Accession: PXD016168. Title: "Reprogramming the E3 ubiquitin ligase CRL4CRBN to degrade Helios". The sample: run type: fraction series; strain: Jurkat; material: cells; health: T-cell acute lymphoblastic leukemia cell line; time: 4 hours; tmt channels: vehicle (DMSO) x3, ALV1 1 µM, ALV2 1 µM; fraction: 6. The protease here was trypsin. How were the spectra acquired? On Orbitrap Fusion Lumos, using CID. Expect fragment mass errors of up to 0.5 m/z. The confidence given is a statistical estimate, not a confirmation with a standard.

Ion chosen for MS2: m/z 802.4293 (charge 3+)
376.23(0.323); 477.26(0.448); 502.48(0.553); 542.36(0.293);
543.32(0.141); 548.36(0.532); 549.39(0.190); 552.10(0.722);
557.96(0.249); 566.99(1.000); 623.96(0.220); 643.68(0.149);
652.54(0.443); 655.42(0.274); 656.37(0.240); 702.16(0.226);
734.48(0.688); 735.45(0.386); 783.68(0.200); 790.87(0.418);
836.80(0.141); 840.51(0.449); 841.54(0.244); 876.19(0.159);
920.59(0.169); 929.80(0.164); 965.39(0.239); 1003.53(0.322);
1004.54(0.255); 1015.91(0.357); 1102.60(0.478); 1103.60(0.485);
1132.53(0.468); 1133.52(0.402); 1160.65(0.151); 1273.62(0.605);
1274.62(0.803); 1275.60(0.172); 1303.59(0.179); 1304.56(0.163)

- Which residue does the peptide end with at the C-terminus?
  It is lysine (K).

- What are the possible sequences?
  (+229.16)-NVVLGQYVGNPDGEGEATK(+229.16)
Probability correct: 99%

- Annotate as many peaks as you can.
  y1 = 376.23, y2 = 477.26, b3 = 542.36, b3 iso1 = 543.32, y3 = 548.36, y3 iso1 = 549.39, y9-H2O 2+ = 557.96, y9 2+ = 566.99, y10 2+ = 623.96, y11 2+ = 652.54, b4 = 655.42, y12 2+ = 702.16, y5 = 734.48, y5 iso1 = 735.45, y13 2+ = 783.68, b14 2+ = 836.80, b6 = 840.51, b6 iso1 = 841.54, y15 2+ = 876.19, y7 or b16-H2O 2+ = 920.59, b16 2+ = 929.80, b17 2+ = 965.39, b7 = 1003.53, b7 iso1 = 1004.54, b18 2+ = 1015.91, b8 = 1102.60, y9 = 1132.53, y9 iso1 = 1133.52, b10 = 1273.62, y11 = 1303.59, y11 iso1 = 1304.56

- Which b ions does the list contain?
  b3, b4, b6, b7, b8, b10, b14, b16, b17 and b18.